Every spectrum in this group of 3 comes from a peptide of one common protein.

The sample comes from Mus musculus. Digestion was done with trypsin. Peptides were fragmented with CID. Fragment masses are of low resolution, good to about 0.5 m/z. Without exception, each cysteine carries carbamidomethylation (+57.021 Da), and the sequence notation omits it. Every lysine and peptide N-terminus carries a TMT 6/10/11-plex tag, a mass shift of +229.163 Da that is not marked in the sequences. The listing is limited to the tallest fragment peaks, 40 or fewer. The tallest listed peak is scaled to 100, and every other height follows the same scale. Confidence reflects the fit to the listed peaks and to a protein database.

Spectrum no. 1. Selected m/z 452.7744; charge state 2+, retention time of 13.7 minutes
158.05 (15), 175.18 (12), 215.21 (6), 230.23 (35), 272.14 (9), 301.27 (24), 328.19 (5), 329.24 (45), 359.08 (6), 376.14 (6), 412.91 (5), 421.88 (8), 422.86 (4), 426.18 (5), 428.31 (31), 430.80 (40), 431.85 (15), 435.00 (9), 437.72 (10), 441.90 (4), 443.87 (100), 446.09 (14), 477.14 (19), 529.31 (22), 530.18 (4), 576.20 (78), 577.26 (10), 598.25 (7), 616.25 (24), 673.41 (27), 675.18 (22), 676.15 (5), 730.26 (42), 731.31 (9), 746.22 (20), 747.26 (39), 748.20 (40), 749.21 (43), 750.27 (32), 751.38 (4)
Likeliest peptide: VVTSGGR [firm]
Fragment ions:
m/z 443.87: parent-H2O 2+
m/z 576.20: y6
m/z 329.24: b1
m/z 730.26: b6
m/z 428.31: b2
m/z 673.41: b5
m/z 301.27: a1
m/z 616.25: b4
m/z 529.31: b3
m/z 477.14: y5
m/z 158.05: y1-NH3
m/z 175.18: y1
m/z 577.26: y6 M+1
m/z 272.14: y3-NH3
m/z 731.31: b6 M+1
m/z 598.25: b4-H2O
m/z 376.14: y4
m/z 359.08: y4-NH3
m/z 215.21: y2-NH3
m/z 530.18: b3 M+1

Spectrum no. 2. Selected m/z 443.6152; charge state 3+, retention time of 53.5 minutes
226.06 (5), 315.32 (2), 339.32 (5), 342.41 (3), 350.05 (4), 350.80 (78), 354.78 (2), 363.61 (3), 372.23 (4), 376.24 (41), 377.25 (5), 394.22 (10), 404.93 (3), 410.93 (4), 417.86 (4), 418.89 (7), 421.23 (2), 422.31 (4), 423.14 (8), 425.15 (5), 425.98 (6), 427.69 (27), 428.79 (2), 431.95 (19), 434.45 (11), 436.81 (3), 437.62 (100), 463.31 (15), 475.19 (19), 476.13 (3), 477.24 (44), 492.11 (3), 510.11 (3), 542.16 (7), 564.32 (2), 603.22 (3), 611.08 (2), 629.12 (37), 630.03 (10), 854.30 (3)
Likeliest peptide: LAQSPQVK [firm]
Fragment ions:
m/z 437.62: parent-H2O 3+
m/z 350.80: y4 2+
m/z 477.24: b7 2+
m/z 376.24: y1
m/z 629.12: b4
m/z 427.69: b6 2+
m/z 475.19: y2
m/z 394.22: y5 2+
m/z 630.03: b4 M+1
m/z 542.16: b3
m/z 377.25: y1 M+1
m/z 854.30: b6
m/z 476.13: y2 M+1
m/z 603.22: y3
m/z 363.61: b5 2+

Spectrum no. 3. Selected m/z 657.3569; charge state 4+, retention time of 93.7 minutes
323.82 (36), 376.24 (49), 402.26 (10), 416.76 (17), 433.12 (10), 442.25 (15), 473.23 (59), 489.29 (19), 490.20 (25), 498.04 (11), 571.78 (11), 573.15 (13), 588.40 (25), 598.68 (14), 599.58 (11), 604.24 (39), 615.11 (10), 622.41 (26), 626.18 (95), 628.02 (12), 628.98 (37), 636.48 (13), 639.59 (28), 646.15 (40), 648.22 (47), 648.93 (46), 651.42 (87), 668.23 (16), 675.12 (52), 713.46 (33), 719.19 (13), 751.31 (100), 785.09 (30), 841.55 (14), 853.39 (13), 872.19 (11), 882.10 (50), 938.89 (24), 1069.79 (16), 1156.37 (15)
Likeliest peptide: ATSRPGCSVDLGGFAGLFDLK [firm]
Fragment ions:
m/z 751.31: y4
m/z 882.10: b16 2+
m/z 376.24: y1
m/z 604.24: y3
m/z 713.46: y18 3+
m/z 938.89: b17 2+
m/z 489.29: y2 or b3
m/z 1069.79: y18 2+ or b19 2+
m/z 573.15: b9 2+
m/z 853.39: b15 2+
m/z 402.26: b2

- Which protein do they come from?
  Trifunctional purine biosynthetic protein adenosine-3 (Gart, Q64737).

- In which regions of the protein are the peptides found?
  LAQSPQVK (21-28), VVTSGGR (379-385), ATSRPGCSVDLGGFAGLFDLK (460-480).

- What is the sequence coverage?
  Coverage by residue: 36 of 1010 (4%).